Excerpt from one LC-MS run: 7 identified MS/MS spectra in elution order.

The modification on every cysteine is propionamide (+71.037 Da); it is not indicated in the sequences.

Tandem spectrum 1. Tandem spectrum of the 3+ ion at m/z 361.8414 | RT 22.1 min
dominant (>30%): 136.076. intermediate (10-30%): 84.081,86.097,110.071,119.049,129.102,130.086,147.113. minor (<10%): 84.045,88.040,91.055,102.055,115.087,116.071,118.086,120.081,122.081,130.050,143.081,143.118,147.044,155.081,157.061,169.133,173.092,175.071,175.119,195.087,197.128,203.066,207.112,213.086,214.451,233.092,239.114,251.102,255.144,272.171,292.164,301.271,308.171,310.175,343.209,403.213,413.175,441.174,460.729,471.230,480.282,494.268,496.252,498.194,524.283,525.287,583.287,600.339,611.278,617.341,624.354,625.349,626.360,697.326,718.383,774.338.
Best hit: YDSTHGLYK (prob. 99%)
Calculated monoisotopic mass: 1082.5033 Da
Fragment ions:
84.081: imm(K-NH3)
86.097: imm(L/I)
88.040: imm(D)
110.071: imm(H)
129.102: y1-H2O
130.086: y1-NH3
136.076: imm(Y)
147.113: y1
175.071: int(DS-CO)
195.087: int(HG)
203.066: int(DS)
239.114: int(TH)
251.102: a2
292.164: y2-H2O
308.171: int(HGL)
310.175: y2
403.213: y7^2+
441.174: int(DSTH)
460.729: y8^2+
480.282: y4
617.341: y5
718.383: y6
774.338: b7

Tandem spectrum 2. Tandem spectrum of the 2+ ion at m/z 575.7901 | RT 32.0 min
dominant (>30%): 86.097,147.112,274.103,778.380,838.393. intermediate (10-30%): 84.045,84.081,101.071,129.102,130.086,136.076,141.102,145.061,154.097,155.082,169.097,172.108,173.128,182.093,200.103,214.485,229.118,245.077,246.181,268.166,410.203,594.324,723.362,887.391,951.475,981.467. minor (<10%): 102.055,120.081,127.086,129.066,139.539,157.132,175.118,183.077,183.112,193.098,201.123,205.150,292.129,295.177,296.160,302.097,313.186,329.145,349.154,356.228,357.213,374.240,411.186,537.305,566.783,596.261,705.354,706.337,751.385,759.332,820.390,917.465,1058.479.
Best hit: QAIDEGYQVK (prob. 99%)
Calculated monoisotopic mass: 1149.5666 Da
Fragment ions:
84.045: imm(E-H2O)
84.081: imm(K-NH3)
86.097: imm(L/I)
101.071: a1
102.055: imm(E)
129.102: y1-H2O
130.086: y1-NH3
136.076: imm(Y)
147.112: y1
172.108: a2
182.093: b2-H2O
183.077: b2-NH3
200.103: b2
201.123: int(ID-CO)
229.118: int(ID)
245.077: int(DE)
246.181: y2
292.129: int(YQ)
295.177: b3-H2O
296.160: b3-NH3
302.097: int(DEG)
313.186: b3
356.228: y3-H2O
357.213: y3-NH3
374.240: y3
410.203: b4-H2O
411.186: b4-NH3
537.305: y4
566.783: parent-H2O^2+
594.324: y5
596.261: b6-H2O
705.354: y6-H2O
706.337: y6-NH3
723.362: y6
759.332: b7-H2O
820.390: y7-H2O
838.393: y7
887.391: b8-H2O
951.475: y8

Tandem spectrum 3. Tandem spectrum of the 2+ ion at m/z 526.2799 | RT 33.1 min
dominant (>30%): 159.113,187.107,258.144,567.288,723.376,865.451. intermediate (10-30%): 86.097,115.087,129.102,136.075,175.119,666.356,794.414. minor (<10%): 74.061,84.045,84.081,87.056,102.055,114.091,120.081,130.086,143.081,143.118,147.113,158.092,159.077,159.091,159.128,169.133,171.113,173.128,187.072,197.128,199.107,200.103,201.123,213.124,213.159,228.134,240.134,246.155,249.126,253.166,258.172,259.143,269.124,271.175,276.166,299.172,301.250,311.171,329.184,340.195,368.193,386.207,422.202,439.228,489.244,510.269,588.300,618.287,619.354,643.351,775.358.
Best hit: SVAAGVGAYTR (prob. 99%)
Calculated monoisotopic mass: 1050.5458 Da
Fragment ions:
74.061: imm(T)
115.087: int(AA-CO)
136.075: imm(Y)
143.081: int(AA)
143.118: int(VA-CO)
158.092: y1-NH3
159.113: a2
171.113: int(VA)
175.119: y1
187.107: b2
200.103: int(AAG)
228.134: int(AGV)
240.134: b3-H2O
258.144: b3
259.143: y2-NH3
276.166: y2
299.172: int(VAAG)
311.171: b4-H2O
329.184: b4
368.193: b5-H2O
386.207: b5
422.202: y3-NH3
439.228: y3
510.269: y4
567.288: y5
666.356: y6
723.376: y7
794.414: y8
865.451: y9

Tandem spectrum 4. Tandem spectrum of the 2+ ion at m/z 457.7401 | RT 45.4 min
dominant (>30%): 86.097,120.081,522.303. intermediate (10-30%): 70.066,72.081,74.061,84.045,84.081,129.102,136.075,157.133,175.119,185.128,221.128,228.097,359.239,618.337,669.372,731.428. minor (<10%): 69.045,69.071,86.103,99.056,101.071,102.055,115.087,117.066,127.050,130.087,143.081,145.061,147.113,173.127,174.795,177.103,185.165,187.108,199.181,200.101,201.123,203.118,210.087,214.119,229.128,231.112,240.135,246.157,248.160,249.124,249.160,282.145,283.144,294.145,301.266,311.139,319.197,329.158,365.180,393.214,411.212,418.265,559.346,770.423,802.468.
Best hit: GSTFYIAR (prob. 99%)
Calculated monoisotopic mass: 913.4658 Da
Fragment ions:
74.061: imm(T)
86.097: imm(L/I)
117.066: a2
120.081: imm(F)
127.050: b2-H2O
136.075: imm(Y)
145.061: b2
157.133: int(IA-CO)
175.119: y1
185.128: int(IA)
221.128: int(TF-CO)
228.097: b3-H2O
229.128: y2-NH3
231.112: int(TF-H2O)
246.157: y2
249.124: int(TF)
283.144: int(FY-CO)
311.139: int(FY)
359.239: y3
522.303: y4
669.372: y5
770.423: y6

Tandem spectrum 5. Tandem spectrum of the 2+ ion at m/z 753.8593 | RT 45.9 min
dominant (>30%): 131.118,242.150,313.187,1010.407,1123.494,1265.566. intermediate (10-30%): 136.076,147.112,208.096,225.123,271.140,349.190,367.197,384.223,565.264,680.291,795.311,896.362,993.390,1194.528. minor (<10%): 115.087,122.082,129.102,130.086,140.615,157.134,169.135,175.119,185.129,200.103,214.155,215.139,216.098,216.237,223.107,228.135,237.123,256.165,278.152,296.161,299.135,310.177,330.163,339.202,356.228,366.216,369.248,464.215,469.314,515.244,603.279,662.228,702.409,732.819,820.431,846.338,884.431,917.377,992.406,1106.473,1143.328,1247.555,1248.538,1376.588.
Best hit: LQAAINTDDTDAMK (prob. 99%)
Calculated monoisotopic mass: 1505.7032 Da
Fragment ions:
129.102: y1-H2O
130.086: y1-NH3
147.112: y1
157.134: int(AI-CO)
185.129: int(AI)
200.103: int(QA)
214.155: a2
216.098: int(NT)
225.123: b2-NH3
228.135: int(IN)
242.150: b2
256.165: int(AAI)
271.140: int(QAA)
278.152: y2
296.161: b3-NH3
313.187: b3
349.190: y3
356.228: a4
366.216: b4-H2O
367.197: b4-NH3
384.223: b4
464.215: y4
565.264: y5
680.291: y6
795.311: y7
896.362: y8
992.406: y9-H2O
993.390: y9-NH3
1010.407: y9
1106.473: y10-NH3
1123.494: y10
1194.528: y11
1247.555: y12-H2O
1248.538: y12-NH3
1265.566: y12
1376.588: y13-NH3

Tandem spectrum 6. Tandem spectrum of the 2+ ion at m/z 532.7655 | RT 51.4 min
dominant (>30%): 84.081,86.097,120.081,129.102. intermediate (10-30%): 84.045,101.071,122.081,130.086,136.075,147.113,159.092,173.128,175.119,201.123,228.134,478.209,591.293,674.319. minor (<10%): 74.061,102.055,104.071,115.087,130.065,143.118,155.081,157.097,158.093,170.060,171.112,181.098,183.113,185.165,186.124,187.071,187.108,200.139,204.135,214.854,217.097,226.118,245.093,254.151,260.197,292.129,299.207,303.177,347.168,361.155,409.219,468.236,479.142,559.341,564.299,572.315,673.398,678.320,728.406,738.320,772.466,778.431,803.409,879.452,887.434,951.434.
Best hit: IGGVM(+15.99)IMGDR (prob. 99%)
Calculated monoisotopic mass: 1063.5154 Da
Fragment ions:
86.097: imm(L/I)
143.118: a2
158.093: y1-NH3
171.112: b2
175.119: y1
200.139: a3
228.134: b3
347.168: y3
361.155: y6-NH3^2+
478.209: y4
591.293: y5
738.320: y6
887.434: y9-CH4SO
951.434: y9

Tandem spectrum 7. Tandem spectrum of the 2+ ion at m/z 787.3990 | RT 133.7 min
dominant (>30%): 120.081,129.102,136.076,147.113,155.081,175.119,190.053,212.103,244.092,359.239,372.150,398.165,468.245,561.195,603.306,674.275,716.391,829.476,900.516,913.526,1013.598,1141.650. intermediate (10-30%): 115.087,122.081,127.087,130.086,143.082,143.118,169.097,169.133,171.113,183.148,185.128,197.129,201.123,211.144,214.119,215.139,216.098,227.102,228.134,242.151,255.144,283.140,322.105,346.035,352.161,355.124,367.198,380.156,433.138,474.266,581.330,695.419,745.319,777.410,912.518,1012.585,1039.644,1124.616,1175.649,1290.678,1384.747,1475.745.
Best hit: (+42.01)-M(+15.99)DQQLALIEDALR (prob. 99%)
Calculated monoisotopic mass: 1572.7818 Da
Fragment ions:
175.119: y1
190.053: b1
359.239: y3
372.150: int(DQQ)
433.138: b3
474.266: y4
561.195: b4
603.306: y5
674.275: b5
716.391: y6
745.319: b6
829.476: y7
900.516: y8
1013.598: y9
1124.616: y10-NH3
1141.650: y10
1384.747: y12

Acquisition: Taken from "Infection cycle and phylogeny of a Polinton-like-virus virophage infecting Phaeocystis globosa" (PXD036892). The study isolates and characterises a virophage (PgVV-14T) that co-infects the alga Phaeocystis globosa together with the giant virus PgV-14T. Proteomics was done on purified viral particles, a virophage-only lysate, and infected versus control cells at early, middle and late infection (4, 6 and 8 h). Viral lysates: SDS lysis, SDS-PAGE and in-gel trypsin digestion, 60 min gradient. Cells: SDS lysis, bead beating and sonication, S-Trap in-solution trypsin digestion, 120 min gradient. Nano-LC-MS/MS on Q Exactive Plus or HF, positive mode, data-dependent HCD. The sample: method: Q Exactive HF. Protein digestion was performed with trypsin. Spectra were acquired by HCD fragmentation.